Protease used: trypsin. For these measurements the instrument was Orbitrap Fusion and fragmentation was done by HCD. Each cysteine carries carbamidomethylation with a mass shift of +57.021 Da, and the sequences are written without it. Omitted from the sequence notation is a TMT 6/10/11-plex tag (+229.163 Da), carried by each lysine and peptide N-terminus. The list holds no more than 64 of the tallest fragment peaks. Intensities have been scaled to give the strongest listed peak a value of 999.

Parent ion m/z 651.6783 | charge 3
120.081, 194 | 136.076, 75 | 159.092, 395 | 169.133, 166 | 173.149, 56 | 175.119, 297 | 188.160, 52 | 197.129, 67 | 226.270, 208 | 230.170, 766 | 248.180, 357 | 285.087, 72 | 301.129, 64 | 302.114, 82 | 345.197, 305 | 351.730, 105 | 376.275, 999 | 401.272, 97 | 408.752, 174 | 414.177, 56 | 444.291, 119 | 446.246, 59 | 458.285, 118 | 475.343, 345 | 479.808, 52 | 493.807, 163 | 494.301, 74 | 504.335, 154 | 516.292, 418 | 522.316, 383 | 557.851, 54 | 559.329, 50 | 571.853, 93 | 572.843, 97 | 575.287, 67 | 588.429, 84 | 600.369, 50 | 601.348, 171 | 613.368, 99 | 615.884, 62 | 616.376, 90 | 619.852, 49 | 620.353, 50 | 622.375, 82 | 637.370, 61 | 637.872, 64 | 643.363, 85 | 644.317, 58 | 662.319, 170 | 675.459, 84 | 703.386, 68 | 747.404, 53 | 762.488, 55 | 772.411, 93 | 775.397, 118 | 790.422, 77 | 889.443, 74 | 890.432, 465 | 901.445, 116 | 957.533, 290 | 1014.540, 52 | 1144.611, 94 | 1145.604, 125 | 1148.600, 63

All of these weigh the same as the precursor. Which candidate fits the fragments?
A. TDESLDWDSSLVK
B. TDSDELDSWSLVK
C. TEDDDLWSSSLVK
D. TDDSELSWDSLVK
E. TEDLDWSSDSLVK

Best fit: A
Tally of matched b and y ions: 10 for A, 6 for B, 6 for C, 6 for D and 5 for E.

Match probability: 98%
Assignments:
376.275 y1
230.170 tag ion
890.432 b6
159.092 imm. W
475.343 y2
662.319 b4
775.397 b5
588.429 y3
675.459 y4
575.287 b3
446.246 b2
644.317 b4-H2O
762.488 y5
747.404 a5